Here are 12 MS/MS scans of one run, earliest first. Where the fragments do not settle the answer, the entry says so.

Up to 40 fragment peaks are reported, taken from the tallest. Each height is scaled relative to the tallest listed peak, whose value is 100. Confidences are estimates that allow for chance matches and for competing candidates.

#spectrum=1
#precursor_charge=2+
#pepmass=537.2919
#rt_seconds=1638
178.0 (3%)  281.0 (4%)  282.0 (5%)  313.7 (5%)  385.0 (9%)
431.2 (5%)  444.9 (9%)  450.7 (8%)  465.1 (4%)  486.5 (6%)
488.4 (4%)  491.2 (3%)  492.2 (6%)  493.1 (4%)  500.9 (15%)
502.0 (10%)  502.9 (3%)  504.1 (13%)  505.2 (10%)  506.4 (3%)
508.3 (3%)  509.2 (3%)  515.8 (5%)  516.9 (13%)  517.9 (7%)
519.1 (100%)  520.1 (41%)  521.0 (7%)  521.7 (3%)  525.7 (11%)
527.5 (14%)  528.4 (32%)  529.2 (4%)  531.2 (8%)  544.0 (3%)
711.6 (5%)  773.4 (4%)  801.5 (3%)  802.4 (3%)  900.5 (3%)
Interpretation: TAVEQLQAGR picked at isotope +1
Probability: 70%
Alternative assignments: something else [30%]
Neutral mass: 1072.569 Da (M+1 peak)
What each peak is: 450.7 -> y8^2, 486.5 -> y9^2, 431.2 -> y4, 900.5 -> y8, 801.5 -> y7

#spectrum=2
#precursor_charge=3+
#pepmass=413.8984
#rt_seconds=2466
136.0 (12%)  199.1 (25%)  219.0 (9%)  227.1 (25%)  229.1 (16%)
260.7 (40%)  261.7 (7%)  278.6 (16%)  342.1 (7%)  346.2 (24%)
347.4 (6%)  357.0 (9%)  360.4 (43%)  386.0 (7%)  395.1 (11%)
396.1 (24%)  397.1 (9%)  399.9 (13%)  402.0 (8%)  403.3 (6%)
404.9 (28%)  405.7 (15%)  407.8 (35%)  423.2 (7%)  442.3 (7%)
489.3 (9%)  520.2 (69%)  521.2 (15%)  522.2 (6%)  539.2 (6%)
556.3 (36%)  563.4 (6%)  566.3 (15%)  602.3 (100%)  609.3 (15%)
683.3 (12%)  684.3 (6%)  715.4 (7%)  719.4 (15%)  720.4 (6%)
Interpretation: KVTINYPFEK picked at isotope +1
Probability: 80%
Alternative assignments: something else [20%]
Neutral mass: 1238.673 Da (M+1 peak)
What each peak is: 520.2 -> y4, 360.4 -> b6^2, 260.7 -> y4^2, 556.3 -> b5, 407.8 -> precursor-H2O^3, 278.6 -> b5^2, 521.2 -> y4 13C, 719.4 -> b6, 136.0 -> immonium Y, 683.3 -> y5, 442.3 -> b4, 342.1 -> y5^2, 423.2 -> y3, 539.2 -> b5-NH3, 720.4 -> b6 13C, 684.3 -> y5 13C

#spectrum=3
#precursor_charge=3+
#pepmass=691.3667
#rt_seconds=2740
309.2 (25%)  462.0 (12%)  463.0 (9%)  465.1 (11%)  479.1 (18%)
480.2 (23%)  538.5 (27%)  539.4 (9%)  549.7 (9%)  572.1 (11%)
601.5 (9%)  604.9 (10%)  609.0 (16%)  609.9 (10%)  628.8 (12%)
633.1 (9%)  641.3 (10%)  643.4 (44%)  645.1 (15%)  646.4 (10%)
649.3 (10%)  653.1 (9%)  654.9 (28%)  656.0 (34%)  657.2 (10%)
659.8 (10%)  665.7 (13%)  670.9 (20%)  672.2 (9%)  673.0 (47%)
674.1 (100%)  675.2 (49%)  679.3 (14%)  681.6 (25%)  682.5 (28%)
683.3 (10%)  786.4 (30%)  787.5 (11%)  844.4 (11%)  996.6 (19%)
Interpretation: AAALNHHAAAFPLPAGADLSR picked at isotope +1
Probability: 25%
Alternative assignments: something else [75%]
Neutral mass: 2071.078 Da (M+1 peak)
What each peak is: 643.4 -> y13^2 or b13^2, 786.4 -> y8 or b8, 309.2 -> b4-H2O, 996.6 -> y10, 679.3 -> y14^2, 465.1 -> b10^2, 672.2 -> y7-NH3

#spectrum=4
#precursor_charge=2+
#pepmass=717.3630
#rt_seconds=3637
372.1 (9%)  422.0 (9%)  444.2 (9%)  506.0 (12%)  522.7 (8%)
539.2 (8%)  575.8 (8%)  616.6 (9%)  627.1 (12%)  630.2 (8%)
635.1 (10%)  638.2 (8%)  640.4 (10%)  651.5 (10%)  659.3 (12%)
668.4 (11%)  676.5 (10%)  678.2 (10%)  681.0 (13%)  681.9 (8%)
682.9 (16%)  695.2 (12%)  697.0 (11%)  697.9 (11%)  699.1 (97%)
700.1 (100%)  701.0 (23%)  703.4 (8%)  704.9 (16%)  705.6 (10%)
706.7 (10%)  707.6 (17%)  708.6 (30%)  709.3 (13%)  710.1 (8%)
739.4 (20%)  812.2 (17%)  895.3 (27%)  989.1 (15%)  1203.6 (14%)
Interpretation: YNNFGVASALIQH
Probability: 55%
Alternative assignments: something else [45%]
Neutral mass: 1432.711 Da
What each peak is: 708.6 -> precursor-H2O^2, 895.3 -> y9, 739.4 -> y7, 695.2 -> b6, 668.4 -> y6, 678.2 -> b6-NH3, 539.2 -> b4

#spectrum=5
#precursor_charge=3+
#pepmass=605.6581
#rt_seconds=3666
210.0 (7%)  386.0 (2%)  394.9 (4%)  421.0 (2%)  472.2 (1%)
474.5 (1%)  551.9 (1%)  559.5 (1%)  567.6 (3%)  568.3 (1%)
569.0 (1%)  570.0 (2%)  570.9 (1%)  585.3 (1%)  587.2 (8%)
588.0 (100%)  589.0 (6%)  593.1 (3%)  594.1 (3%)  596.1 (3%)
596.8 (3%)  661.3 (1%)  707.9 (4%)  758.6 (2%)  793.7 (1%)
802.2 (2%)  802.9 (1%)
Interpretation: GGLATPVGGGVSSLNMQLR picked at isotope +1
Probability: 90%
Backbone bonds with an ion: 1 of 18
Neutral mass: 1813.952 Da (M+1 peak)
What each peak is: 210.0 -> b3-H2O, 707.9 -> y14^2

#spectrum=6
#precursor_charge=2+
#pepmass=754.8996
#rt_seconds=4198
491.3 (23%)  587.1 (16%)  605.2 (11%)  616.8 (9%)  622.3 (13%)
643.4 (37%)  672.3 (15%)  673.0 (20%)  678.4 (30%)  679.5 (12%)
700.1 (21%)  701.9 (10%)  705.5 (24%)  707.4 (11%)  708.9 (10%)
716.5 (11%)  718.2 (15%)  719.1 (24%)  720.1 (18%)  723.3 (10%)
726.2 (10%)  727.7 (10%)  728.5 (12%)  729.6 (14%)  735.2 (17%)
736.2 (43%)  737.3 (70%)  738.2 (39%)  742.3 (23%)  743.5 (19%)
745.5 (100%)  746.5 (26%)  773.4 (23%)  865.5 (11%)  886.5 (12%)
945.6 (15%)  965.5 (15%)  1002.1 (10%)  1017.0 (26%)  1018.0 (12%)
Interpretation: QFFAQIGEVVDVR picked at isotope +1
Probability: 75%
Alternative assignments: something else [25%]
Neutral mass: 1507.785 Da (M+1 peak)
What each peak is: 745.5 -> precursor-H2O^2, 773.4 -> y7, 735.2 -> b6, 587.1 -> y5, 718.2 -> b6-NH3, 622.3 -> b5, 886.5 -> y8, 605.2 -> b5-NH3, 616.8 -> y11^2

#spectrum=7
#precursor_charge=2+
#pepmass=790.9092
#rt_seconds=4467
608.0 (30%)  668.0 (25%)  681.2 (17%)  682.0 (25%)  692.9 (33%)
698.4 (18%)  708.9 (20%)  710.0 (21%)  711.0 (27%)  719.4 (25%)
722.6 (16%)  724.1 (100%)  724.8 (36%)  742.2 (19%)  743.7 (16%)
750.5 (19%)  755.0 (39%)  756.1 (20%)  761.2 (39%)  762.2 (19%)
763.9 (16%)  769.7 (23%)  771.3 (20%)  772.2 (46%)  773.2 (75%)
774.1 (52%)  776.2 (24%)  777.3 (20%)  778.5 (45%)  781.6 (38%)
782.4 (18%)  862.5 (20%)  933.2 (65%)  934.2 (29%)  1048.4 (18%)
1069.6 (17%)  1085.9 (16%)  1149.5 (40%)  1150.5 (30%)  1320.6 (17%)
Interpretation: LFGITDSQIDIAMR picked at isotope +1
Probability: 50%
Alternative assignments: something else [50%]
Neutral mass: 1579.804 Da (M+1 peak)
What each peak is: 933.2 -> y8, 1149.5 -> y10, 781.6 -> precursor-H2O^2, 1150.5 -> y10 13C, 934.2 -> y8 13C, 862.5 -> b8, 1048.4 -> y9

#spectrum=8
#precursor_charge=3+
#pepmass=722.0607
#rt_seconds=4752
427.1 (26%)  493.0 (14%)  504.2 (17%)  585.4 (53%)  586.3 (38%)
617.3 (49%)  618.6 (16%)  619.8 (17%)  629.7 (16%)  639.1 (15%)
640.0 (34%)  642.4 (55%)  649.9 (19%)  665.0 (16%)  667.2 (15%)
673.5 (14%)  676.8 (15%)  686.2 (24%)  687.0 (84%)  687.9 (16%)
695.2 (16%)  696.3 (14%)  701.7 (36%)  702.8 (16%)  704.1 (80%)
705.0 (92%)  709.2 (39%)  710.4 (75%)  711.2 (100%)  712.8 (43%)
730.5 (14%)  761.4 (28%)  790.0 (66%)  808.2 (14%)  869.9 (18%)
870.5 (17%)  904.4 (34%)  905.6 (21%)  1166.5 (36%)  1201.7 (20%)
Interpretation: AIIEPGNQEVEIDLGPISLR picked at isotope +1
Probability: 90%
Backbone bonds with an ion: 6 of 19
Neutral mass: 2163.160 Da (M+1 peak)
What each peak is: 705.0 -> b13^2, 790.0 -> b15^2, 642.4 -> y6, 585.4 -> y5, 761.4 -> b14^2, 427.1 -> b4, 870.5 -> y8, 695.2 -> b7

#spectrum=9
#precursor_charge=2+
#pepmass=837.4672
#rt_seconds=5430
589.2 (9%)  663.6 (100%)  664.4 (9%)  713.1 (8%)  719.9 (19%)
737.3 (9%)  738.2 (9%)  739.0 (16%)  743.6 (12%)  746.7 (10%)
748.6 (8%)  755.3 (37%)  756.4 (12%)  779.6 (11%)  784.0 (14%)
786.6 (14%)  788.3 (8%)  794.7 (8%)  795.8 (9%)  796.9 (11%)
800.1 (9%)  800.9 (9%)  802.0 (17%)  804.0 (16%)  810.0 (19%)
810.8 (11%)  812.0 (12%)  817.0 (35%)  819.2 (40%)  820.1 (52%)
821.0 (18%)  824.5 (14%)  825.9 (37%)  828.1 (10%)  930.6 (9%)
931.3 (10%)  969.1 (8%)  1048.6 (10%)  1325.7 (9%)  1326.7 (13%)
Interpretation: none found
Neutral mass: 1672.920 Da

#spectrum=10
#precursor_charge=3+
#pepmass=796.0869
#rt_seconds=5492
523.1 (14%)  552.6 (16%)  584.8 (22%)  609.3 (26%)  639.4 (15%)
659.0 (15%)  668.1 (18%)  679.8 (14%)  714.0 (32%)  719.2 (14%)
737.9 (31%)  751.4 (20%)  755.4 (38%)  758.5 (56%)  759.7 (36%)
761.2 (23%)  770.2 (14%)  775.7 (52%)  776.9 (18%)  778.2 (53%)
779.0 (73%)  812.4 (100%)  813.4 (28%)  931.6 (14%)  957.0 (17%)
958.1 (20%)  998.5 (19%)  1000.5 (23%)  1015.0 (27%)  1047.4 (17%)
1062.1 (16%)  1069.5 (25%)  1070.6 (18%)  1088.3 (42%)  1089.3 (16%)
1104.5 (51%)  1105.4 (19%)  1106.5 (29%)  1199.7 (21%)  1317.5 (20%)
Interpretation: LPFDAGFEAVGIVASVGDAVSHVK picked at isotope +1
Probability: 90%
Backbone bonds with an ion: 10 of 23
Neutral mass: 2385.239 Da (M+1 peak)
What each peak is: 812.4 -> y8, 1104.5 -> b11, 1088.3 -> y22^2, 755.4 -> y7, 737.9 -> b15^2, 813.4 -> y8 13C, 609.3 -> b12^2, 1069.5 -> y11, 584.8 -> y12^2, 998.5 -> y10, 1105.4 -> b11 13C, 957.0 -> y20^2, 1047.4 -> b10, 659.0 -> b13^2

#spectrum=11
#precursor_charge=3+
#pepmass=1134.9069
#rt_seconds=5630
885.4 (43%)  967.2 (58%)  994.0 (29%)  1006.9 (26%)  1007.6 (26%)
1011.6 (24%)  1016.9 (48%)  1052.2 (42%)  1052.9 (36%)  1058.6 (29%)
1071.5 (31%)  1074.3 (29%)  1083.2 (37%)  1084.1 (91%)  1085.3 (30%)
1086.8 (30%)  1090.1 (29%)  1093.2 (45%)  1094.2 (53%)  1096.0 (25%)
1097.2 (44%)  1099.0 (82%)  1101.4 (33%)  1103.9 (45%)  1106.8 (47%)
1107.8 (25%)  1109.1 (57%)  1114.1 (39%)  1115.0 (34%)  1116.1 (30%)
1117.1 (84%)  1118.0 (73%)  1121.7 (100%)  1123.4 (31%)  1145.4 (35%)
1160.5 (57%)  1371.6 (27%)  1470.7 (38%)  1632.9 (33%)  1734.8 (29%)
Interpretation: VLIDNIEEYAPIVYTPTVGAVC(cam)QNYSGLFR picked at isotope +1
Probability: 60%
Alternative assignments: something else [40%]
Neutral mass: 3401.699 Da (M+1 peak)
What each peak is: 1121.7 -> y20^2, 967.2 -> y17^2, 1160.5 -> b10, 1016.9 -> y18^2, 885.4 -> y16^2, 1470.7 -> y13, 1632.9 -> b14, 1371.6 -> y12

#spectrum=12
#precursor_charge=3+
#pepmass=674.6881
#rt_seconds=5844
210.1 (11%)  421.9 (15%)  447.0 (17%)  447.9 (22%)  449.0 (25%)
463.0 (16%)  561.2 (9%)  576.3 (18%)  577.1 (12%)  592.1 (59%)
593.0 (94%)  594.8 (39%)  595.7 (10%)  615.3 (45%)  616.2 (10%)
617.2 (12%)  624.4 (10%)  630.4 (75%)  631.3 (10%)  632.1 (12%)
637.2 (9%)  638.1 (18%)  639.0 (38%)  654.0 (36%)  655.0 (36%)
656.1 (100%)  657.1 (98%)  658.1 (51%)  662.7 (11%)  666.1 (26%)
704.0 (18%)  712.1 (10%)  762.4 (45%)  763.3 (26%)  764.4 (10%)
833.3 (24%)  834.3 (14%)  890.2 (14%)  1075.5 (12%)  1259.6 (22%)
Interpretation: FGIESLLEADLAFPELEK picked at isotope +1
Probability: 90%
Backbone bonds with an ion: 4 of 17
Neutral mass: 2021.042 Da (M+1 peak)
What each peak is: 630.4 -> b12^2, 762.4 -> y6, 615.3 -> y5, 594.8 -> b11^2, 763.3 -> y6 13C, 833.3 -> y7, 1259.6 -> b12, 704.0 -> b13^2, 834.3 -> y7 13C, 1075.5 -> b10, 616.2 -> y5 13C

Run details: Protease used: trypsin. The technique used to fragment the peptides was CID. Fragment masses are of low resolution, good to about 0.5 m/z.